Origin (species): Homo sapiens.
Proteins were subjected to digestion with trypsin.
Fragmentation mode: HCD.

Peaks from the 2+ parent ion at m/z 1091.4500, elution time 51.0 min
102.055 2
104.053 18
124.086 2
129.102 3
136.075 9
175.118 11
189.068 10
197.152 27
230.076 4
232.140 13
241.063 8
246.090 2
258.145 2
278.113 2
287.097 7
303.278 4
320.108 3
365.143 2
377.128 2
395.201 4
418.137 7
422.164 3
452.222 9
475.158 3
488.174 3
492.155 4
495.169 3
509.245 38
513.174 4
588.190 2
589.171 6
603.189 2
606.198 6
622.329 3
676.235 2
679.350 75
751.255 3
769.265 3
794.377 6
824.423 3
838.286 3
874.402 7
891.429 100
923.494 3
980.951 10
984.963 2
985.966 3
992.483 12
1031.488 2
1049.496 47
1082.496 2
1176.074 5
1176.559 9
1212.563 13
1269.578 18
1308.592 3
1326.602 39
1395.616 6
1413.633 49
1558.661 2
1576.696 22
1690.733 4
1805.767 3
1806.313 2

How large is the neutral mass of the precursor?
The neutral mass is 2180.885 Da, from (m/z − 1.00728) × 2.

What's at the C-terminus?
Arginine [R].

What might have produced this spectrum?
MGMGN(+0.98)NYSGGYGTPDGLGGYGR
ID confidence: 0.98

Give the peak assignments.
104.053  immonium M
136.075  immonium Y
175.118  y1
189.068  b2
230.076  internal-N(+0.98)N
232.140  y2
246.090  internal-GMG
278.113  internal-NY
287.097  internal-GN(+0.98)N
320.108  b3
365.143  internal-NYS
377.128  b4
395.201  y3
418.137  internal-MGN(+0.98)N
422.164  internal-NYSG
452.222  y4
492.155  b5
509.245  y5
588.190  b6-H2O
589.171  b6-NH3
606.198  b6
622.329  y6
679.350  y7
751.255  b7-H2O
769.265  b7
794.377  y8
838.286  b8-H2O
874.402  y9-NH3
891.429  y9
992.483  y10
1031.488  y11-H2O
1049.496  y11
1212.563  y12
1269.578  y13
1308.592  y14-H2O
1326.602  y14
1395.616  y15-H2O
1413.633  y15
1576.696  y16
1690.733  y17
1805.767  y18

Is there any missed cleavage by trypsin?
Count: 0.

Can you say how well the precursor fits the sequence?
Compared with the calculated m/z (1091.4519), the error amounts to -1.7 ppm.

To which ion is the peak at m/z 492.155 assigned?
For m/z 492.155, the assignment is b5: the first 5 residues (MGMGN), charge 1+.

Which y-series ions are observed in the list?
y1, y2, y3, y4, y5, y6, y7, y8, y9, y10, y11, y12, y13, y14, y15, y16, y17 and y18.